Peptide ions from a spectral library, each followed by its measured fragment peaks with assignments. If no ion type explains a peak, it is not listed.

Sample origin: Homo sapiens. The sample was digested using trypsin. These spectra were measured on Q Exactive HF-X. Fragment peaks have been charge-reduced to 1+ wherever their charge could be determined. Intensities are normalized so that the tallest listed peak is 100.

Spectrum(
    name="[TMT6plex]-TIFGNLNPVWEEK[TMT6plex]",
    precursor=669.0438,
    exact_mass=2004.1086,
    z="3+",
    peakList=[
    (102.055, 6.87, "E immonium"),
    (120.081, 31.13, "F immonium"),
    (159.092, 36.65, "W immonium"),
    (169.134, 42.33, "PV-CO internal"),
    (172.072, 6.70, "GN internal"),
    (197.129, 13.88, "PV internal"),
    (200.140, 2.12, "NL-CO internal"),
    (212.104, 4.08, "NP internal"),
    (228.135, 6.98, "NL internal"),
    (230.171, 71.00, "whole tag"),
    (303.224, 5.04, "a1"),
    (311.173, 2.46, "NPV internal"),
    (316.130, 3.89, "WE internal"),
    (319.141, 3.31, "FGN internal"),
    (331.219, 27.64, "b1"),
    (376.277, 52.93, "y1"),
    (383.209, 2.80, "PVW internal"),
    (416.308, 6.29, "a2"),
    (426.292, 3.03, "b2-H2O"),
    (444.303, 37.06, "b2"),
    (487.309, 7.58, "y2-H2O"),
    (505.320, 46.68, "y2"),
    (563.378, 4.07, "a3"),
    (591.372, 31.54, "b3"),
    (616.352, 13.43, "y3-H2O"),
    (634.363, 47.61, "y3"),
    (648.394, 29.20, "b4"),
    (734.442, 18.73, "a5"),
    (762.438, 100.00, "b5"),
    (802.433, 2.52, "y4-H2O"),
    (803.417, 6.23, "y4-NH3"),
    (820.443, 72.71, "y4"),
    (847.529, 9.75, "a6"),
    (875.522, 33.79, "b6"),
    (919.511, 8.20, "y5"),
    (961.572, 6.23, "a7"),
    (972.537, 9.23, "b7-NH3"),
    (989.565, 54.83, "b7"),
    (1016.566, 15.50, "y6"),
    (1086.619, 8.26, "b8"),
    (1168.660, 3.67, "b9-NH3"),
    (2005.119, 9.90, "precursor")
]
)
Confidence: 0.99

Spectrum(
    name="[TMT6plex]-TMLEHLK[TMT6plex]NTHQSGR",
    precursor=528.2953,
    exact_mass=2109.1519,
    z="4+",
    peakList=[
    (101.071, 5.95, "Q immonium"),
    (102.055, 9.90, "E immonium"),
    (104.053, 3.92, "M immonium"),
    (110.072, 100.00, "H immonium"),
    (112.087, 5.21, "R-NH3 immonium"),
    (158.093, 7.00, "y1-NH3"),
    (175.119, 18.84, "y1"),
    (230.171, 67.84, "whole tag"),
    (232.141, 3.72, "y2"),
    (331.219, 12.57, "b1"),
    (429.222, 4.34, "y4-H2O"),
    (430.205, 5.17, "y4-NH3"),
    (434.265, 3.03, "a2"),
    (447.232, 21.24, "y4"),
    (462.259, 26.21, "b2"),
    (547.350, 4.97, "a3"),
    (575.344, 24.88, "b3"),
    (584.291, 20.55, "y5"),
    (676.391, 8.88, "a4"),
    (685.341, 5.09, "y6"),
    (703.896, 4.73, "y10 2+"),
    (704.387, 61.87, "b4"),
    (799.382, 7.74, "y7"),
    (813.452, 6.12, "a5"),
    (841.446, 31.53, "b5"),
    (1156.642, 23.11, "y8"),
    (1269.726, 22.40, "y9"),
    (1311.791, 11.40, "b7"),
    (1406.786, 3.60, "y10"),
    (1425.829, 6.32, "b8"),
    (1508.870, 8.19, "b9-H2O")
]
)
Confidence: 0.99

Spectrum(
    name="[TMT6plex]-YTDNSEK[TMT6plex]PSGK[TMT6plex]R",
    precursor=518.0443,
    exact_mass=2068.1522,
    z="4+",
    peakList=[
    (102.055, 6.13, "E immonium"),
    (112.087, 8.71, "R-NH3 immonium"),
    (136.076, 17.53, "Y immonium"),
    (157.109, 2.37, "y1-H2O"),
    (158.093, 4.78, "y1-NH3"),
    (175.119, 33.68, "y1"),
    (230.171, 100.00, "whole tag"),
    (365.240, 4.20, "a1"),
    (393.235, 8.08, "b1"),
    (494.282, 3.42, "b2"),
    (557.363, 2.61, "y6-NH3 2+"),
    (609.310, 36.75, "b3"),
    (723.353, 7.62, "b4"),
    (756.458, 11.05, "y5-NH3"),
    (773.485, 15.90, "y5"),
    (810.384, 3.59, "b5"),
    (939.433, 2.56, "b6"),
    (1130.745, 32.47, "y6"),
    (1242.763, 4.14, "y7-NH3"),
    (1296.690, 9.48, "b7"),
    (1460.861, 41.01, "y9"),
    (1676.935, 16.22, "y11")
]
)
Confidence: 0.99

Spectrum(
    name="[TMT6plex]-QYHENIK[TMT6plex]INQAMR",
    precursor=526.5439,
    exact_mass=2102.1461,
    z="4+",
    peakList=[
    (102.055, 9.80, "E immonium"),
    (104.053, 3.34, "M immonium"),
    (110.071, 86.93, "H immonium"),
    (112.087, 3.48, "R-NH3 immonium"),
    (136.076, 13.19, "Y immonium"),
    (158.093, 5.58, "y1-NH3"),
    (175.119, 26.68, "y1"),
    (230.171, 100.00, "whole tag"),
    (289.134, 3.37, "y2-NH3"),
    (330.235, 10.41, "a1"),
    (358.230, 47.32, "b1"),
    (377.197, 3.25, "y3"),
    (493.298, 12.99, "a2"),
    (521.293, 53.39, "b2"),
    (585.394, 3.47, "NIK[TMT6plex] internal"),
    (619.299, 8.69, "y5"),
    (630.357, 73.91, "a3"),
    (658.352, 27.22, "b3"),
    (732.382, 8.02, "y6"),
    (759.399, 5.43, "a4"),
    (787.395, 15.94, "b4"),
    (873.442, 5.02, "a5"),
    (901.438, 23.90, "b5"),
    (1089.642, 19.71, "y7"),
    (1202.724, 9.66, "y8"),
    (1316.769, 24.12, "y9"),
    (1371.780, 12.42, "b7"),
    (1445.811, 18.08, "y10")
]
)
Confidence: 0.99